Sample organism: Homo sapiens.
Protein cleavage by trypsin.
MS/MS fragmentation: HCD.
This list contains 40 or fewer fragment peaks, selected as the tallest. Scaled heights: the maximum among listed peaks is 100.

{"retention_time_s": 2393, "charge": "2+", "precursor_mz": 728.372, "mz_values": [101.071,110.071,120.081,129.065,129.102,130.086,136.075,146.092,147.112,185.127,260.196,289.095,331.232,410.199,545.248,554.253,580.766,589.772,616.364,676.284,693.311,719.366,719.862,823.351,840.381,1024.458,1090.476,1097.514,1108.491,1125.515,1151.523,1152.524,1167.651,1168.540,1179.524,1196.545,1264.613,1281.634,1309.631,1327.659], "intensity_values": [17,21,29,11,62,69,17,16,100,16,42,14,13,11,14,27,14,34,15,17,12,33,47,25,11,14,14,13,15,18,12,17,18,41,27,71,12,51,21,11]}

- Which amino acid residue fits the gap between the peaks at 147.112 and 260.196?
  The residue mass of leucine or isoleucine (L/I) is 113.084, which matches the gap of 113.084.

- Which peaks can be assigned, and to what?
  147.11 y(1); 260.20 y(2); 331.23 y(3); 616.36 y(6); 1167.65 y(10); 289.10 b(2); 693.31 b(5); 840.38 b(6); 1024.46 b(8); 1125.52 b(9); 1196.55 b(10); 1309.63 b(11); 129.10 y(1)-H2O; 130.09 y(1)-NH3; 676.28 b(5)-NH3; 823.35 b(6)-NH3; 1108.49 b(9)-NH3; 554.25 b(9)-H2O++; 1179.52 b(10)-NH3; 589.77 b(10)-H2O++; 101.07 a(1); 1097.51 a(9); 1281.63 a(11); 719.37 prec-H2O++; 719.86 prec-NH3++; 185.13 AI internal; 120.08 Imm-F

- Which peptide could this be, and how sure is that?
  QC(cam)TFRFPSTAIK
Conf.: confident, 99%

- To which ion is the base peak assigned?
  The peak at m/z 147.112 is y(1): the last residue (K), charge 1+.

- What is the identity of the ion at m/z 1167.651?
  The ion observed at m/z 1167.651 is y(10). It represents the last 10 residues (TFRFPSTAIK), charge 1+.